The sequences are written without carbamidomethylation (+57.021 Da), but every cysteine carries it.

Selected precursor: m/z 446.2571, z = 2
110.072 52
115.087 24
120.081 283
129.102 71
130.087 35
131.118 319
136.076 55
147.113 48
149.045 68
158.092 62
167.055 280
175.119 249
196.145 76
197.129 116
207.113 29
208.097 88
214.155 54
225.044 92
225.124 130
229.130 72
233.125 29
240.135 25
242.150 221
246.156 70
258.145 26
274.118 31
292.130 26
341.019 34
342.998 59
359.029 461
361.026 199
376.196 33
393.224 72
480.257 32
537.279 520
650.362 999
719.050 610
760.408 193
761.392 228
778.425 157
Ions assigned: 175.119 is y1 +R | 246.156 is y2 +A | 393.224 is y3 +F | 480.257 is y4 +S | 537.279 is y5 +G | 650.362 is y6 +L | 778.425 is y7 +Q | 242.150 is b2 +IQ | 158.092 is y1-NH3 | 229.130 is y2-NH3 | 376.196 is y3-NH3 | 760.408 is y7-H2O | 761.392 is y7-NH3 | 225.124 is b2-NH3 | 214.155 is a2 | 240.135 is int LGS-H2O | 258.145 is int LGS | 274.118 is int GSF-H2O | 292.130 is int GSF | 120.081 is F immonium
Leading candidate: IQLGSFAR
Estimated probability: 99%
Modified residues: none
Formula: C40H66N12O11
Monoisotopic mass: 890.4974 Da
Share of listed intensity explained: 56%
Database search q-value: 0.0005
Protein match: Probable endolytic peptidoglycan transglycosylase RlpA (rlpA, S5ZQS7)

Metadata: Recorded for this sample: organism: Treponema pedis; material: cell pellet. The protein sample was treated with trypsin for digestion. Instrument for these spectra: Q Exactive.